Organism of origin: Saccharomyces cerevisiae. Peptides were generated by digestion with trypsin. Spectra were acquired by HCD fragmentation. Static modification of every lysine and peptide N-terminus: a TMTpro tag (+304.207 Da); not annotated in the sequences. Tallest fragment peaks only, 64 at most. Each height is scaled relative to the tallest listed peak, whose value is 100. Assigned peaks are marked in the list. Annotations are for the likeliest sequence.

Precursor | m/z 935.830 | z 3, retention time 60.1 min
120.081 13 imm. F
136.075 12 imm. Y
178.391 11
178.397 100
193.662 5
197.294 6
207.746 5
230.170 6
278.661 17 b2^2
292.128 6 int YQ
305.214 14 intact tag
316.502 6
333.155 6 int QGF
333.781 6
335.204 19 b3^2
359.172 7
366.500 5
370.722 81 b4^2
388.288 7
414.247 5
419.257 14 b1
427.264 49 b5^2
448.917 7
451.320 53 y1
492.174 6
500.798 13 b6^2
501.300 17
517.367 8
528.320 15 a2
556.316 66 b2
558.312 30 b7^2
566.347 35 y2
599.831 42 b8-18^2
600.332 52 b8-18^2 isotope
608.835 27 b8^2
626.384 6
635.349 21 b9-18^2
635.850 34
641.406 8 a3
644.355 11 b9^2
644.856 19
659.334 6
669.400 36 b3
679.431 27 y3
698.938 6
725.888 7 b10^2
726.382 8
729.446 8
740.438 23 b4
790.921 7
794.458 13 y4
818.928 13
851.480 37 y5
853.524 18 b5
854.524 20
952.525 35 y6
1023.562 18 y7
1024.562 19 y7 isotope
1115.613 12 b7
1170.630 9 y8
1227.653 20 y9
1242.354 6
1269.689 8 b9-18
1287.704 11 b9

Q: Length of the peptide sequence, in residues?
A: A total of 20 residues.

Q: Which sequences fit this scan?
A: NHIALFDTAYQGFATGDLDK, 99%

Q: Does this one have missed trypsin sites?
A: No.

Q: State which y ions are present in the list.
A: y1, y2, y3, y4, y5, y6, y7, y8 and y9.